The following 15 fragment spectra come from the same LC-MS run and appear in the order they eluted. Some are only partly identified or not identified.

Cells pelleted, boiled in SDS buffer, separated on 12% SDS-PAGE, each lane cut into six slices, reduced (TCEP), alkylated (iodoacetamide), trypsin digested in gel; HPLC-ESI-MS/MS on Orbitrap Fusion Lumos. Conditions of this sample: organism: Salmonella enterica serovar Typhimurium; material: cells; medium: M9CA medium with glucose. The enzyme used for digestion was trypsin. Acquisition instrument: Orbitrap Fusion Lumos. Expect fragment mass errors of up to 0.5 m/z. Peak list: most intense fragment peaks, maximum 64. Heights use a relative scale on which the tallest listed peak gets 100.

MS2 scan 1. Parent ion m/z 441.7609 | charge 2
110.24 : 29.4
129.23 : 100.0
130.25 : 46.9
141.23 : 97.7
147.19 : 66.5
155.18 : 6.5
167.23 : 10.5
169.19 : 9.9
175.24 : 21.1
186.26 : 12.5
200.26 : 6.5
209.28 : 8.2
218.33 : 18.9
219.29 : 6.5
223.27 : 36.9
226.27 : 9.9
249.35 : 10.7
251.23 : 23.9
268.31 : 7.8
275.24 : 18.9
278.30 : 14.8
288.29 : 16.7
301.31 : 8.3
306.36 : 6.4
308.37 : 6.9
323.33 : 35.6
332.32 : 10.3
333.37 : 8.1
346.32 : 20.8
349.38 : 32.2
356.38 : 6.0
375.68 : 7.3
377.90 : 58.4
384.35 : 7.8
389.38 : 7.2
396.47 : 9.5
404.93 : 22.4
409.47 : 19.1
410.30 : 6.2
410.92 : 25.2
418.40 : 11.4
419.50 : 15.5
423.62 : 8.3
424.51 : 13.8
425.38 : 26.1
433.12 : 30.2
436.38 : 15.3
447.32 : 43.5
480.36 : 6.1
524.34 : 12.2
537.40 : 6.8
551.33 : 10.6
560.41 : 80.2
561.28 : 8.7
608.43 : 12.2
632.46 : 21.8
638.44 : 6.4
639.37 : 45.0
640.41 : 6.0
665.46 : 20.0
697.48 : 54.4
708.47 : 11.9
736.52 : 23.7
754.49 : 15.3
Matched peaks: y1+ (147.19); y2+ (218.33); y3+ (275.24); y4+ (346.32); y5+ (447.32); y6+ (560.41); y7+ (697.48); y7++ (349.38); b2+ (323.33); b3+ (436.38); b4+ (537.40); b5+ (608.43); b6+ (665.46); b7+ (736.52); y1-H2O+ (129.23); y2-H2O+ (200.26); b2-NH3+ (306.36); b3-H2O+ (418.40); a7+ (708.47); precursor-H2O++ (433.12); imm(H) (110.24); y6+ M+1 (561.28)
Assignment: K[+57.0215]HITAGAK
Probability: 0.65
Close rivals: [+57.0215]-KHITAGAK [0.05]

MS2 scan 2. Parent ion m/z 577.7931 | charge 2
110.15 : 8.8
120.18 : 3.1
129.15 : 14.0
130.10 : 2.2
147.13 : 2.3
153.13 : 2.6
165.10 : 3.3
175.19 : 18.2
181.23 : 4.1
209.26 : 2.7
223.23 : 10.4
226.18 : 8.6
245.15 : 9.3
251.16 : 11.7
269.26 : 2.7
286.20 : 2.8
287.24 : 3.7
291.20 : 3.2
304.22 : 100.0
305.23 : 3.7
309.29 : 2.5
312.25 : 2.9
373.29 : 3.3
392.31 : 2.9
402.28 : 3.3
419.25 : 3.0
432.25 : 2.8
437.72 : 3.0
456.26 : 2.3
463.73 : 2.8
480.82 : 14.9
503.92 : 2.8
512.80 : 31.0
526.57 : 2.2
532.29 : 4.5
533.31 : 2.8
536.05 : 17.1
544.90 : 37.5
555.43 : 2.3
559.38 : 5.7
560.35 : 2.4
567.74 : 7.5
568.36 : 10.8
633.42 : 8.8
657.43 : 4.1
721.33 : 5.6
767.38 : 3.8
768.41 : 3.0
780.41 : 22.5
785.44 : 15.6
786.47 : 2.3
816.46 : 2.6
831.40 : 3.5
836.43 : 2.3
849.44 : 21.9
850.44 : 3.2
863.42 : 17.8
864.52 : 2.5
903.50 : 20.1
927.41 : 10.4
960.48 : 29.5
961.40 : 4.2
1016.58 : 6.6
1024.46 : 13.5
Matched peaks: y1+ (175.19); y2+ (304.22); y3+ (419.25); y4+ (532.29); y5+ (633.42); y6+ (780.41); y7+ (927.41); y8+ (1024.46); y8++ (512.80); b2+ (226.18); b3+ (373.29); b7+ (849.44); y2-H2O+ (286.20); y2-NH3+ (287.24); y3-NH3+ (402.28); b2-NH3+ (209.26); b7-H2O+ (831.40); b8-H2O+ (960.48); imm(F) (120.18); b7+ M+1 (850.44)
Assignment: KPM[+15.9949]FTLDER via the M+2 peak
Probability: 0.99
Modified residues: oxidation on M3
Calculated monoisotopic mass: 1151.5645 Da
Stretches of unproven order: none

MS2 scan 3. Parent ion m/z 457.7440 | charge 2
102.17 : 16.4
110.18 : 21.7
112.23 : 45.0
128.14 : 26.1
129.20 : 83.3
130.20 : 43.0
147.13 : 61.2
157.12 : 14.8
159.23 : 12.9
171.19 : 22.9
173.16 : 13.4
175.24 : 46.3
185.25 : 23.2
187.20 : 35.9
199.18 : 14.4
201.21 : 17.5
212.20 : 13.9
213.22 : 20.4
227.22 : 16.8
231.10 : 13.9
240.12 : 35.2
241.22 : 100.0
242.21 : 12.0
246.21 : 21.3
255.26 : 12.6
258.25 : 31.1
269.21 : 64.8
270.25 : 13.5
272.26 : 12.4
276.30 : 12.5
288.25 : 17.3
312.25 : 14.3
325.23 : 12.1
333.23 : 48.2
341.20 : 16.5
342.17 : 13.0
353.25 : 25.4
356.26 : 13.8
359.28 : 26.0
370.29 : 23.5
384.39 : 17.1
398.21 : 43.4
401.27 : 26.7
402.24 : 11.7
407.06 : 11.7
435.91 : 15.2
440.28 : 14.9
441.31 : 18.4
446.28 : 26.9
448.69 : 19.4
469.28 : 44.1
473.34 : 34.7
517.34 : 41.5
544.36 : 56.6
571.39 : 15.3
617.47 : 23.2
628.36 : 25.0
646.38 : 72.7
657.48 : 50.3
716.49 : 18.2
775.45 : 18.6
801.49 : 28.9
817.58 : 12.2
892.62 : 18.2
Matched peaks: y1+ (147.13); y2+ (276.30); y3+ (333.23); y4+ (446.28); y5+ (517.34); y6+ (646.38); y7+ (775.45); b2+ (269.21); b3+ (398.21); b4+ (469.28); y1-H2O+ (129.20); y6-H2O+ (628.36); a1+ (112.23); a2+ (241.22); a3+ (370.29); a4+ (441.31); precursor-H2O++ (448.69)
Assignment: [+26.0157]-IEEALGEK
Probability: 0.90
Modified residues: an acetaldehyde adduct on the N-terminus
Calculated monoisotopic mass: 913.4757 Da
Stretches of unproven order: none

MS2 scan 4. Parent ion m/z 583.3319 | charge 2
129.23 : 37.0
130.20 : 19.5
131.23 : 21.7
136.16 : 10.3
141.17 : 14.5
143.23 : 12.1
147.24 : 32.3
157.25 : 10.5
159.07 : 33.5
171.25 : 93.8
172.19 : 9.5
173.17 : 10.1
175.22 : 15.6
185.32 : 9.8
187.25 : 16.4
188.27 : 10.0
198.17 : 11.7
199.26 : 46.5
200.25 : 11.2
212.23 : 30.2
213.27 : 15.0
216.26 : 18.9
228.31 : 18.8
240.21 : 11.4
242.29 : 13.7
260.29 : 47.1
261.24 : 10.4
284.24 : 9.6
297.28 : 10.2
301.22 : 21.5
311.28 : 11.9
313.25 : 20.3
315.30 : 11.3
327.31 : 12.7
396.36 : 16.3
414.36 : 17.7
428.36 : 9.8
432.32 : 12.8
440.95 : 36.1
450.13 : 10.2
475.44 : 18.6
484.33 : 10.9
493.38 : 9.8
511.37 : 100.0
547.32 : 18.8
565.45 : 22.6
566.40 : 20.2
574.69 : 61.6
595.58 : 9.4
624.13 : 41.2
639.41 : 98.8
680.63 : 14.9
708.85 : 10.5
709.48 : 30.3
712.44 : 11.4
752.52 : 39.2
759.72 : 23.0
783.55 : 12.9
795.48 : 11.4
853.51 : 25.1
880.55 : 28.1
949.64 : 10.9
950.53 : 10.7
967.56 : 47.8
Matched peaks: y1+ (147.24); y3+ (301.22); y5+ (511.37); y7+ (639.41); y8+ (752.52); y9+ (853.51); y10+ (967.56); y10++ (484.33); b2+ (199.26); b3+ (313.25); y1-H2O+ (129.23); y3-NH3+ (284.24); y5-H2O+ (493.38); a2+ (171.25); b4-H2O+ or y4-H2O+ (396.36); y4+ or b4+ (414.36); precursor-H2O++ (574.69)
Assignment: VVNTLGAPID[-18.0106]GK
Probability: 0.75

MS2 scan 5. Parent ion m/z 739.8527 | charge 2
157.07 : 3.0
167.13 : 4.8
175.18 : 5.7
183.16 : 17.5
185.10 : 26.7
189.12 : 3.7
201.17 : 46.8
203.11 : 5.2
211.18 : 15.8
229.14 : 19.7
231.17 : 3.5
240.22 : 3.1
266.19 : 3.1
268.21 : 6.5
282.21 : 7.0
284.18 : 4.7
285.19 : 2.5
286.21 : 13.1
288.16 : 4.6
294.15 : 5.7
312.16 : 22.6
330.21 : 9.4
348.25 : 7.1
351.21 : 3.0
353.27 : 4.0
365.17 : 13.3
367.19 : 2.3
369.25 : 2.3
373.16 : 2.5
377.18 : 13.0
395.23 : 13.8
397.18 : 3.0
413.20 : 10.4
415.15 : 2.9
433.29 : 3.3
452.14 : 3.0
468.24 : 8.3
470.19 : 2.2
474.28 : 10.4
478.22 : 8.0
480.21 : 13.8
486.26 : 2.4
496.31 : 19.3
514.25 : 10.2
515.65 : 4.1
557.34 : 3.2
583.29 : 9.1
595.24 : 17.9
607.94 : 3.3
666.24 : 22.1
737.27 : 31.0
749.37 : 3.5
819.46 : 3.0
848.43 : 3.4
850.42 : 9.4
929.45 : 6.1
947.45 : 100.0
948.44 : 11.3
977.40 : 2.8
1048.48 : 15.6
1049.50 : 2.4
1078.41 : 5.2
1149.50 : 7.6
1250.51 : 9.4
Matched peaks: y2+ (365.17); y3+ (480.21); y4+ (595.24); y5+ (666.24); y6+ (737.27); y6++ (369.25); y7+ (850.42); y8+ (947.45); y8++ (474.28); y9+ (1048.48); y10+ (1149.50); y11+ (1250.51); b2+ (229.14); b3+ (330.21); y2-NH3+ (348.25); y8-H2O+ (929.45); b2-H2O+ (211.18); b3-H2O+ (312.16); b4-H2O+ (413.20); b5-H2O+ (514.25); a2+ (201.17); y8+ M+1 (948.44); y9+ M+1 (1049.50)
Assignment: EVTTTPLAADDW[+31.9898]K
Probability: 0.90
Modified residues: dioxidation on W12
Calculated monoisotopic mass: 1477.6937 Da
Stretches of unproven order: E1-V2, W12-K13

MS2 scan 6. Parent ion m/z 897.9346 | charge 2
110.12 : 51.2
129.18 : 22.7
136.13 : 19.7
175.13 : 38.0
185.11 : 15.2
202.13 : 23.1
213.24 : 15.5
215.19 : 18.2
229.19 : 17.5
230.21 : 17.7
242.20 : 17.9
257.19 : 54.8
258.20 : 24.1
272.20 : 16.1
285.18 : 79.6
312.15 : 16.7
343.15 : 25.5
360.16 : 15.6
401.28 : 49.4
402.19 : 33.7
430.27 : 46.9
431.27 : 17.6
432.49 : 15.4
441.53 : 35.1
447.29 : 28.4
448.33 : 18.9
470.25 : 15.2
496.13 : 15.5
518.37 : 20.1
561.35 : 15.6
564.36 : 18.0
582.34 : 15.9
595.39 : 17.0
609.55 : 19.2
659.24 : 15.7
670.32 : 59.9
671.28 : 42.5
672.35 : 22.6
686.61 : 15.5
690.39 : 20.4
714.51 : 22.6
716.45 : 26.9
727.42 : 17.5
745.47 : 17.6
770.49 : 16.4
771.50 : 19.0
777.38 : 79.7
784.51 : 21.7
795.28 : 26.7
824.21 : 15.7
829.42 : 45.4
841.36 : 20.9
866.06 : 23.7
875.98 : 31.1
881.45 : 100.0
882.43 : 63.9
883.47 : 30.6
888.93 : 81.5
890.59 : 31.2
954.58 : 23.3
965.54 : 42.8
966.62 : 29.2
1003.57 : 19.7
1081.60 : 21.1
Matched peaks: y1+ (175.13); y5+ (595.39); y9+ (965.54); y11++ (609.55); b2+ (285.18); b6+ (829.42); y6-H2O+ (690.39); b3-H2O+ (430.27); a2+ (257.19); precursor-H2O++ (888.93); imm(Y) (136.13); b3-H2O+ M+1 (431.27); y9+ M+1 (966.62)
Assignment: HFYEHDGISLYSIGR via the M+1 peak
Probability: 0.99
Modified residues: none
Calculated monoisotopic mass: 1792.8533 Da
Stretches of unproven order: H1-F2, Y3-E4, H5-D6, G7-L10, Y11-G14

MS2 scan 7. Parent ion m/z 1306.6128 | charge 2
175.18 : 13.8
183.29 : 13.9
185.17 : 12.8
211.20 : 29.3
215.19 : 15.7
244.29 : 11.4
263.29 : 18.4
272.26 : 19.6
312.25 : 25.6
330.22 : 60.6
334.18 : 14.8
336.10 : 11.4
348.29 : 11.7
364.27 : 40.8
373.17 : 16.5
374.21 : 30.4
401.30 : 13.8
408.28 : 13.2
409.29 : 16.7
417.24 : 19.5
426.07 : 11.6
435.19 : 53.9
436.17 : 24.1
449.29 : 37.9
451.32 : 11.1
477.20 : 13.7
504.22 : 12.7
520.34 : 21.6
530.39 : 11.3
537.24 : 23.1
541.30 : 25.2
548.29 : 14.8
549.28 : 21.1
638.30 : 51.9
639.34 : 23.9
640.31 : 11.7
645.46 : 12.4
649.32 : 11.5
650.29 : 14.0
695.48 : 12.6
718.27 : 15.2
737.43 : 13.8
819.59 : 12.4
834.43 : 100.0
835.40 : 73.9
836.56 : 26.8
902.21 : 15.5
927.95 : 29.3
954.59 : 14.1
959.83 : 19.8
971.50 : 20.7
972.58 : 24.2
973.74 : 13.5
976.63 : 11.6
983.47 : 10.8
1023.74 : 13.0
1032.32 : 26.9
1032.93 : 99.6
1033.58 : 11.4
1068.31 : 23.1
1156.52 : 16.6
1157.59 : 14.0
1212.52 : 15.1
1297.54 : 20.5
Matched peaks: y3+ (409.29); y4+ (537.24); y5+ (638.30); y6+ (737.43); y7+ (834.43); y8+ (971.50); y10+ (1156.52); y16++ (983.47); b2+ (215.19); b3+ (330.22); b4+ (477.20); b5+ (548.29); b6+ (645.46); b3-H2O+ (312.25); a4+ (449.29); y5+ M+1 (639.34); y10+ M+1 (1157.59)
Assignment: ITDFAPLYC[+57.0215]DEEGKHPVTQFDK via the M+2 peak
Probability: 0.99
Modified residues: carbamidomethylation on C9
Calculated monoisotopic mass: 2609.2108 Da
Stretches of unproven order: I1-T2, L7-E12, G13-K14, F20-K22

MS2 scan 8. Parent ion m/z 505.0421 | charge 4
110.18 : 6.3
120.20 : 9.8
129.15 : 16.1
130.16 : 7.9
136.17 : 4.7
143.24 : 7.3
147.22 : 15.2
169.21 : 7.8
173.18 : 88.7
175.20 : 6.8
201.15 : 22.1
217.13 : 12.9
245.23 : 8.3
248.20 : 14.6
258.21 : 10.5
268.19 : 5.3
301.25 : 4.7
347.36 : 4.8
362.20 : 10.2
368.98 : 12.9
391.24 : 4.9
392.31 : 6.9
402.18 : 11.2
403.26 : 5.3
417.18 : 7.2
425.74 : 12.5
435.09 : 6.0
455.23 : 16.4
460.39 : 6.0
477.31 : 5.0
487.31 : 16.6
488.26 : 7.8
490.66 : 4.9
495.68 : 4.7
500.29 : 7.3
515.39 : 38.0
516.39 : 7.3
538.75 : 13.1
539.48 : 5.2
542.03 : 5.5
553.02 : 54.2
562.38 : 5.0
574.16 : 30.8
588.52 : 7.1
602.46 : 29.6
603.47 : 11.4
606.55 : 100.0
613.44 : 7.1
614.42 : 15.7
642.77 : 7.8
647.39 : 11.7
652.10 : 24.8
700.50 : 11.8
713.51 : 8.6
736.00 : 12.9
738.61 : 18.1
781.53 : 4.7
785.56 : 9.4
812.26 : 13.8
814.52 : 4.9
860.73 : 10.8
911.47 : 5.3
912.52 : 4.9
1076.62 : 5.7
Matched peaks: y1+ (147.22); y2+ (248.20); y3+ (347.36); y5+ (515.39); y5++ (258.21); y6+ (614.42); y7+ (713.51); y8++ (425.74); y10+ (1076.62); y10++ (538.75); y14++ (738.61); y15++ (812.26); y16++ (860.73); y16+++ (574.16); y17+++ (606.55); b2+ (201.15); b7+ (700.50); y1-H2O+ (129.15); a2+ (173.18); imm(H) (110.18); imm(F) (120.20); y5+ M+1 (516.39)
Assignment: SLPPFSAIKPEHVVPAVTK
Probability: 0.99
Modified residues: none
Calculated monoisotopic mass: 2016.1408 Da
Peptide ends: one end was not made by the enzyme
Stretches of unproven order: S1-L2, S6-A7, I8-K9, P10-E11, P15-A16

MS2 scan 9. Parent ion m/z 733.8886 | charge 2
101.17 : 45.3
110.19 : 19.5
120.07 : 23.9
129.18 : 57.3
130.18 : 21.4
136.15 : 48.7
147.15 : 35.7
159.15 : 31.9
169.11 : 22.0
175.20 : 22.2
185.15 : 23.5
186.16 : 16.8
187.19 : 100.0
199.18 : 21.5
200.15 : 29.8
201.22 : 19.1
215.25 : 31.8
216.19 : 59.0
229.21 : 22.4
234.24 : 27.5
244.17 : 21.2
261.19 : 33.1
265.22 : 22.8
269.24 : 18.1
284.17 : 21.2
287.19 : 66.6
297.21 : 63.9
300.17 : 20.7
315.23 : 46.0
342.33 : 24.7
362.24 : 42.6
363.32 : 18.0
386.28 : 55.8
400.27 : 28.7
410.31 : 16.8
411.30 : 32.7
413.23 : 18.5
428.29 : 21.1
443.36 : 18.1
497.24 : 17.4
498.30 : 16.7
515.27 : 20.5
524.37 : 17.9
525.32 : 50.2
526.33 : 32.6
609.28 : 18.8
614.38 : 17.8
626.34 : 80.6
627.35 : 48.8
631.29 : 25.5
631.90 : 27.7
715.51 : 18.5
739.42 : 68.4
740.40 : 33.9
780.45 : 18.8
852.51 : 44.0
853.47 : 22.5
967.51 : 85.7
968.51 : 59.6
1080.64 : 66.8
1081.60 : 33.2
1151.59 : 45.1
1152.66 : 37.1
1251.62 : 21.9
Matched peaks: -
Assignment: unassigned

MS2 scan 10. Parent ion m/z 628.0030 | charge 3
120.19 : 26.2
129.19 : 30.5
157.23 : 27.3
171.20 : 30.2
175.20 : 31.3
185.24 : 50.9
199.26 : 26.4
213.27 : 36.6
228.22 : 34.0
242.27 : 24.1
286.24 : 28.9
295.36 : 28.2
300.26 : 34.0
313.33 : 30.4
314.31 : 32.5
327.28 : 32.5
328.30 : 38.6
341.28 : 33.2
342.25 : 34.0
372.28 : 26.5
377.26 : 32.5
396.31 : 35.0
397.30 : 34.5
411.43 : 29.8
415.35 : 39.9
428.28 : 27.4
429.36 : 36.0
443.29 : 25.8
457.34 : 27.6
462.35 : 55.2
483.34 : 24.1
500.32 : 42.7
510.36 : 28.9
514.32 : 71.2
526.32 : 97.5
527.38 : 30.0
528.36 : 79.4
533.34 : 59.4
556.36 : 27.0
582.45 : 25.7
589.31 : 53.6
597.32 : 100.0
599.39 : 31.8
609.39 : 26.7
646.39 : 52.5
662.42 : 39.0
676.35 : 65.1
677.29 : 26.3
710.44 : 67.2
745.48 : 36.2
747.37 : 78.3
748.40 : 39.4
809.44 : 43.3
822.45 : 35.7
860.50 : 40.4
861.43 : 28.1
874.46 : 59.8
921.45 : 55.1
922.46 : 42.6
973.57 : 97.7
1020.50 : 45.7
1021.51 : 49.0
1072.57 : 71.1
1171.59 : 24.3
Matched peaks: y1+ (175.20); y4+ (526.32); y5+ (597.32); y6+ (710.44); y7+ (809.44); b2+ (242.27); b4+ (428.28); b6+ (662.42); b8+ (874.46); b9+ (973.57); b10+ (1072.57); b11+ (1171.59); y1-H2O+ (157.23); imm(F) (120.19); y4+ M+1 (527.38)
Assignment: KIDAYAPDVVVLAGFM[+15.9949]R via the M+1 peak
Probability: 0.99
Modified residues: oxidation on M16
Calculated monoisotopic mass: 1879.9866 Da
Stretches of unproven order: K1-I2, D3-A4, Y5-A6, P7-D8, G14-M16

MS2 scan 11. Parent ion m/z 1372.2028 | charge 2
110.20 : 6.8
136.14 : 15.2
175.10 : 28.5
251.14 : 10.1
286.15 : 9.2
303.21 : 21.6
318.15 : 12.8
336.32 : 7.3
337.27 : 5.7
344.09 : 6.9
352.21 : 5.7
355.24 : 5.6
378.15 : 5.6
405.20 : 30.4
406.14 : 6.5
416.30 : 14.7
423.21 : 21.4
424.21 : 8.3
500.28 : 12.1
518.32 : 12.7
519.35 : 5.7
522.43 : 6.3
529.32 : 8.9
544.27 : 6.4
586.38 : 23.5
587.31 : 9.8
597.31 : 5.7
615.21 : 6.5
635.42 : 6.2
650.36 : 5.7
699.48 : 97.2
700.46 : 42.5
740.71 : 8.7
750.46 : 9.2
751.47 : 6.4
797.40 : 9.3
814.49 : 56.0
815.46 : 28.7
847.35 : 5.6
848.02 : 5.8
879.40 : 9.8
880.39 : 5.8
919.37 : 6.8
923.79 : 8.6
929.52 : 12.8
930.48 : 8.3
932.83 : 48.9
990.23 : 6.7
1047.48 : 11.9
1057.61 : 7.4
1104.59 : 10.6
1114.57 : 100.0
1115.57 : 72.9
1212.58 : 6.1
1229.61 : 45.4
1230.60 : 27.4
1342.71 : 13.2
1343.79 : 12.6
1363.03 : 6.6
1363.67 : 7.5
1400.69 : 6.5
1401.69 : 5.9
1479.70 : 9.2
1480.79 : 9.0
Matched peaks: y1+ (175.10); y2+ (303.21); y3+ (416.30); y4+ (529.32); y5+ (586.38); y6+ (699.48); y7+ (814.49); y8+ (929.52); y9+ (1057.61); y10+ (1114.57); y11+ (1229.61); y12+ (1342.71); y13+ (1479.70); y13++ (740.71); y17++ (932.83); y18++ (990.23); b3+ (336.32); b4+ (423.21); b6+ (650.36); b8+ (879.40); b13+ (1400.69); y2-NH3+ (286.15); y11-NH3+ (1212.58); b3-H2O+ (318.15); b4-H2O+ (405.20); b5-H2O+ (518.32); b9-NH3+ (919.37); y7-NH3+ or y14++ (797.40); imm(H) (110.20); imm(Y) (136.14); b4+ M+1 (424.21); b5-H2O+ M+1 (519.35); y5+ M+1 (587.31); y6+ M+1 (700.46); y7+ M+1 (815.46); b8+ M+1 (880.39); y8+ M+1 (930.48); y10+ M+1 (1115.57); y11+ M+1 (1230.60); y12+ M+1 (1343.79); b13+ M+1 (1401.69); y13+ M+1 (1480.79)
Assignment: ATYSINNDGITLHLN[+0.9840]GKDDLGLIQR via the M+1 peak
Probability: 0.90
Modified residues: deamidation on N15
Calculated monoisotopic mass: 2741.3984 Da
Stretches of unproven order: A1-Y3, I5-N6, G9-L12

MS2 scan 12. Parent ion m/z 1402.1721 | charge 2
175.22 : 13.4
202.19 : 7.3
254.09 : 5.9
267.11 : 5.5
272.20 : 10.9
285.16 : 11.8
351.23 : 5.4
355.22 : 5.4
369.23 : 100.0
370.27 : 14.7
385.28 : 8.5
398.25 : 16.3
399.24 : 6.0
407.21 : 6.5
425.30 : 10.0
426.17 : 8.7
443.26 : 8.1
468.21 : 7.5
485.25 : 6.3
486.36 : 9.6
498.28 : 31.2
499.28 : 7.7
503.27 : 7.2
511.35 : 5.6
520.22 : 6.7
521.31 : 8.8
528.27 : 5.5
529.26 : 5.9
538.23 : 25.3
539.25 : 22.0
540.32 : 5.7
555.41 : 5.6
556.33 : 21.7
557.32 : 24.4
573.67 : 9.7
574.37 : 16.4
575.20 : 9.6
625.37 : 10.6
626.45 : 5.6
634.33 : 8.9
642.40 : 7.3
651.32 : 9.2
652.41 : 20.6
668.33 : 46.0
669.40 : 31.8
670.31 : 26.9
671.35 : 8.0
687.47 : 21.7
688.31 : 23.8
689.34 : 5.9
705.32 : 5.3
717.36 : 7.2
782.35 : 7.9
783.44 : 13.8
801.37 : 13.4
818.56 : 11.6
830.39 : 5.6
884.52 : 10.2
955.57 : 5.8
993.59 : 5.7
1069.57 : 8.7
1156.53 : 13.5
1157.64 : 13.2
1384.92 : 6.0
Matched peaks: y1+ (175.22); y2+ (272.20); y3+ (369.23); y4+ (498.28); y6+ (668.33); y7+ (783.44); y8+ (884.52); y9+ (955.57); y10+ (1069.57); y11+ (1156.53); y19++ (993.59); b2+ (202.19); b5+ (503.27); b6+ (574.37); b7+ (687.47); b8+ (818.56); y2-H2O+ (254.09); y3-H2O+ (351.23); y6-NH3+ (651.32); b3-H2O+ (285.16); b4-H2O+ (398.25); b5-H2O+ (485.25); b5-NH3+ (486.36); b6-H2O+ (556.33); b6-NH3+ (557.32); b8-NH3+ (801.37); y3+ M+1 (370.27); y4+ M+1 (499.28)
Assignment: NSTLSALMPSETSSQISNATN[+0.9840]GIEPPR
Probability: 0.98
Modified residues: deamidation on N21
Calculated monoisotopic mass: 2802.3342 Da
Stretches of unproven order: N1-S2, T3-S5, P9-I16, G22-I23

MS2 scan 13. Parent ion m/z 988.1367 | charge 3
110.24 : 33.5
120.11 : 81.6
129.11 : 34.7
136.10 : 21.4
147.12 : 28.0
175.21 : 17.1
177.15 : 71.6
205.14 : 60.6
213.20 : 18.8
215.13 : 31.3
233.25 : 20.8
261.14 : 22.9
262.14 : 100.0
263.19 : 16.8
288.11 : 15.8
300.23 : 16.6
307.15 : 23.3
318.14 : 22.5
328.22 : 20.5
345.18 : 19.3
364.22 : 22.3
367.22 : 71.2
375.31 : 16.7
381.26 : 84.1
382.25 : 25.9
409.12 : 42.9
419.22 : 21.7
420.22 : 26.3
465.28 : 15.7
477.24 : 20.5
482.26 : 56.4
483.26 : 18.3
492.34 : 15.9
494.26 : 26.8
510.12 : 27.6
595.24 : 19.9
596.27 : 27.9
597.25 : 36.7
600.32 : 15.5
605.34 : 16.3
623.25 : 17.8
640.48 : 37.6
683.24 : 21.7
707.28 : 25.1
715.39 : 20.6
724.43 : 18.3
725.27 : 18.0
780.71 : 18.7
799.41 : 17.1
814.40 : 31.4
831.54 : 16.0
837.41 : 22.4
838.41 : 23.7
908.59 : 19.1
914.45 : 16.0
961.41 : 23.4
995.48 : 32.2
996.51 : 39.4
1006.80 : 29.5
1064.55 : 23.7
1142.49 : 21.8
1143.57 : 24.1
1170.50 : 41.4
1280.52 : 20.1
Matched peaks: y1+ (147.12); y3+ (367.22); y4+ (482.26); y5+ (597.25); y7+ (838.41); y9+ (996.51); y10+ (1143.57); y11+ (1280.52); y19++ (1064.55); y21++ (1170.50); y22+++ (814.40); b2+ (205.14); b3+ (262.14); b4+ (409.12); b6+ (623.25); y1-H2O+ (129.11); y6-H2O+ (707.28); b6-H2O+ (605.34); a2+ (177.15); a5+ (494.26); imm(H) (110.24); imm(F) (120.11); imm(Y) (136.10); y4+ M+1 (483.26)
Assignment: GFGFITPDDGSKDVFVHFSAIQN[+0.9840]DGYK
Probability: 0.75
Close rivals: GFGFITPDDGSKDVFVHFSAIQ[+0.9840]NDGYK [0.10]

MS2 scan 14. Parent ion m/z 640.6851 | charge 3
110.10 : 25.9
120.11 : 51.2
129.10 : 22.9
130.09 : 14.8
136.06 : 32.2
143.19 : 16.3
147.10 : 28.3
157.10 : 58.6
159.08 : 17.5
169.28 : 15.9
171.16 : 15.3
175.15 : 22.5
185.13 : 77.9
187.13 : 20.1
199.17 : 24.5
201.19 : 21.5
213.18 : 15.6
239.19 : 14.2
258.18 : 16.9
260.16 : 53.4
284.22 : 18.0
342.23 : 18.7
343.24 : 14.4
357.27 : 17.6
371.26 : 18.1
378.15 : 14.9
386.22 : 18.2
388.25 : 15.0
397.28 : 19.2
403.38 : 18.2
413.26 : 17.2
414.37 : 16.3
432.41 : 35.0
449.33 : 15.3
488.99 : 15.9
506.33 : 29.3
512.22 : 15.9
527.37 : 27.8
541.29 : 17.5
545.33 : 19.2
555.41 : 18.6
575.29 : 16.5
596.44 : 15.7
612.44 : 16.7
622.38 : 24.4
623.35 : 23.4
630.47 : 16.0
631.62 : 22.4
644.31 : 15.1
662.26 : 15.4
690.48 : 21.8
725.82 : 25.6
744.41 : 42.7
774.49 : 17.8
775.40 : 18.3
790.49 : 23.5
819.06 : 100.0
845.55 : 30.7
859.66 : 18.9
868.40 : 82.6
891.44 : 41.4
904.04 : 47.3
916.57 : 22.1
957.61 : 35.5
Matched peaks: -
Assignment: no confident match

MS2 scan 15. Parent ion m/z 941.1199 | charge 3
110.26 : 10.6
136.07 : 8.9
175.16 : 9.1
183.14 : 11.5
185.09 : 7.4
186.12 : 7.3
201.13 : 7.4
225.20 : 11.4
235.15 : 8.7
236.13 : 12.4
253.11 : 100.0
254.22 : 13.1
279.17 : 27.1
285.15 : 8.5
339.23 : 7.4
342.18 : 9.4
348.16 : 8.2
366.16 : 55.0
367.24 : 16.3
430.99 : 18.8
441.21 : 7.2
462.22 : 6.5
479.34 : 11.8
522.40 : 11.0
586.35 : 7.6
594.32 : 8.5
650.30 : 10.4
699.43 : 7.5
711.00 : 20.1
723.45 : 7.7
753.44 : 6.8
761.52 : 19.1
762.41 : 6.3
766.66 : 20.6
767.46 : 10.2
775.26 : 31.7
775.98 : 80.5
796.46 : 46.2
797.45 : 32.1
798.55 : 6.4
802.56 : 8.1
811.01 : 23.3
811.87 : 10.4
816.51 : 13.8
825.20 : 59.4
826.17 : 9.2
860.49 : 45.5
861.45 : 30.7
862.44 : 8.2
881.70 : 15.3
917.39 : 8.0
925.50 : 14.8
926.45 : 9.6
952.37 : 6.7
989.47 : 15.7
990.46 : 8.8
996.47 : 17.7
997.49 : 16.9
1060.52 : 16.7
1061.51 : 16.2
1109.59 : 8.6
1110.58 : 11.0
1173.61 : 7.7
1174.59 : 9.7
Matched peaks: y1+ (175.16); y4+ (522.40); y5+ (650.30); y7+ (860.49); y7++ (430.99); y8+ (989.47); y9+ (1060.52); y10+ (1173.61); b2+ (253.11); b3+ (366.16); b4+ (479.34); b5+ (594.32); b6+ (723.45); b11++ (711.00); b12++ (775.26); b13++ (825.20); b14++ (881.70); b15++ (917.39); b2-H2O+ (235.15); b3-H2O+ (348.16); b4-NH3+ (462.22); a10+ (1174.59); b3+ M+1 (367.24); y7+ M+1 (861.45); y8+ M+1 (990.46)
Assignment: DHLLDELDHNW[+31.9898]EVLAEPIQTVM[+15.9949]R
Probability: 0.80